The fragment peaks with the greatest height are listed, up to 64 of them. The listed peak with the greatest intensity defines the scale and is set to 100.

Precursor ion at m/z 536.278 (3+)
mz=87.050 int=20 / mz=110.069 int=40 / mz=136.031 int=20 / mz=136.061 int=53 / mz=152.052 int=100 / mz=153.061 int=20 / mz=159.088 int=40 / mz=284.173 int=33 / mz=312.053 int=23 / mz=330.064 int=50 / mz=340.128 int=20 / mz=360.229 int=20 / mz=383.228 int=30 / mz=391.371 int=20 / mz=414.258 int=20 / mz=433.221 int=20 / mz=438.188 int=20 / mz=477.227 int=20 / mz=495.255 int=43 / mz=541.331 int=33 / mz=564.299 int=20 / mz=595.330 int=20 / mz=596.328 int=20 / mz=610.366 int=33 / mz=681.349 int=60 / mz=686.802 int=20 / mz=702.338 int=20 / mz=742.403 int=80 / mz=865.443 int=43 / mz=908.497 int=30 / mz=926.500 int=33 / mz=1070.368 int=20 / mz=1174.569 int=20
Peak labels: 284.173 = y(2) | 681.349 = y(5) | 865.443 = y(7) | 433.221 = y(7)^2 | 541.331 = b(4) | 742.403 = b(6) | 926.500 = b(8) | 414.258 = a(3) | 110.069 = immonium H
Top hit: RVWVSNPSWPNHK (0.90)
Formula: C74H107N23O18
Calculated monoisotopic mass: 1605.8164 Da
Cleavages seen: 4 of 12
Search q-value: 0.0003
Protein: Aspartate aminotransferase (aspC, P00509)
Position in protein: 122-134
Species: Escherichia coli
Precursor neutral mass: 1605.812 Da
Order not fixed by the main ion series: R1-V4, S5-N6, P7-S8, W9-N11, H12-K13

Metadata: The sample analysed here came from Escherichia coli. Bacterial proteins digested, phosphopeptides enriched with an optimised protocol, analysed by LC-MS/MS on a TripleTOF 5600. Sample details: extract: phosphopeptide enrichment. Peptides were produced with trypsin as the protease. Mass spectrometer: TripleTOF 5600.